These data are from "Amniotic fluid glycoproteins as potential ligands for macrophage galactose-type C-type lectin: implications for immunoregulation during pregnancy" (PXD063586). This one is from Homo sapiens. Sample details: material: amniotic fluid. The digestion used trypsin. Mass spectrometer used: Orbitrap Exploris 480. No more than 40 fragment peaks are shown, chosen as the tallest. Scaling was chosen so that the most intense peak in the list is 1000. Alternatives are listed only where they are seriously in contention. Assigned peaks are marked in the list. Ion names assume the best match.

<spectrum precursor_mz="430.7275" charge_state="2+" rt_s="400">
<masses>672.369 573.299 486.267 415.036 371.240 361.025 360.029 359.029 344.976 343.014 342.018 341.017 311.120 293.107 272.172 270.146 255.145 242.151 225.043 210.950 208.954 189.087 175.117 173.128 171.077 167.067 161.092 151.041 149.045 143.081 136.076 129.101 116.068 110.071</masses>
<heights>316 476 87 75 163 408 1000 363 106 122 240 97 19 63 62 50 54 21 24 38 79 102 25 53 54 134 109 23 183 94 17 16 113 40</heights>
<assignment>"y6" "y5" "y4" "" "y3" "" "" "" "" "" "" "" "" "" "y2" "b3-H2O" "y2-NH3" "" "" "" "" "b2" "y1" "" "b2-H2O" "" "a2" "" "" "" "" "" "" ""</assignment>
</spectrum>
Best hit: STVSDVPR
Probability: 99%
Other contenders: nothing close
Elemental formula: C35H61N11O14; Theoretical neutral mass: 859.4399 Da; Matched intensity: 31%; Backbone bonds with an ion: 6 of 7; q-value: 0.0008; Taxon: Homo sapiens; Measured neutral mass: 859.440 Da